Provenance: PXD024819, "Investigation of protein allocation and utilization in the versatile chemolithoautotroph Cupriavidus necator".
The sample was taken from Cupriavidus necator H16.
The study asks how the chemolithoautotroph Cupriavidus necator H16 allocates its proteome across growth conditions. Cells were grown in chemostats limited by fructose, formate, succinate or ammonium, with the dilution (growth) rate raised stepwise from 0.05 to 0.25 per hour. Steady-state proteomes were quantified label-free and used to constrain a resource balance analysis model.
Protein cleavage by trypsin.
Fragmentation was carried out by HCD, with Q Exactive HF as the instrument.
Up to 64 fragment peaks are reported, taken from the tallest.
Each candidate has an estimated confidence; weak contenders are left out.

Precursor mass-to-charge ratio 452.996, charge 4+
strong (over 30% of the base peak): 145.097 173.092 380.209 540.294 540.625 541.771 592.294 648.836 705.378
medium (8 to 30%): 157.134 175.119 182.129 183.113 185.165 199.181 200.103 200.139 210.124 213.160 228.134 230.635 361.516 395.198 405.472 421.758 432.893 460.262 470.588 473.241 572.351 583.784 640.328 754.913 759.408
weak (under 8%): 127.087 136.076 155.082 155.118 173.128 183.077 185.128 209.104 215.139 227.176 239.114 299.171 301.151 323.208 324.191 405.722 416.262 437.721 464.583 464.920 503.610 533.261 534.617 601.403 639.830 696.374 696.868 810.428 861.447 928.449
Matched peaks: y1 175.12; y3 460.26; y3++ 230.64; y6 759.41; y6++ 380.21; y7++ 437.72; y8++ 473.24; y9++ 541.77; y9+++ 361.52; y10++ 592.29; y10+++ 395.20; y11++ 648.84; y11+++ 432.89; y12++ 705.38; y12+++ 470.59; y13++ 754.91; y13+++ 503.61; b2 173.09; b3 301.15; y8-NH3 928.45; y9-NH3++ 533.26; y10-NH3++ 583.78; y11-H2O++ 639.83; y11-NH3++ 640.33; y12-H2O++ 696.37; y12-NH3++ 696.87; y14-NH3++ 810.43; b2-H2O 155.08; a2 145.10; internal LA-CO 157.13; internal LA 185.13; internal VL-CO 185.17; internal LL-CO 199.18; internal AQ 200.10; internal QV-CO 200.14; internal HA 209.10; internal VL 213.16; internal LT 215.14; internal LL 227.18; internal QV 228.13; internal TH 239.11; internal AQV 299.17
Shortlist:
  TAQVLLTHADLADRER [0.99]
Mods: none
Molecular formula: C76H129N25O26
Calculated mass: 1807.9541 Da
Explained intensity: 78%
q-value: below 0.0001
Protein: Glutamate 5-kinase (proB, Q0K6P7)
Protein positions: 102-117
Observed mass: 1807.955 Da
Residues whose order the peaks leave open: T1-A2, L11-D13, R14-E15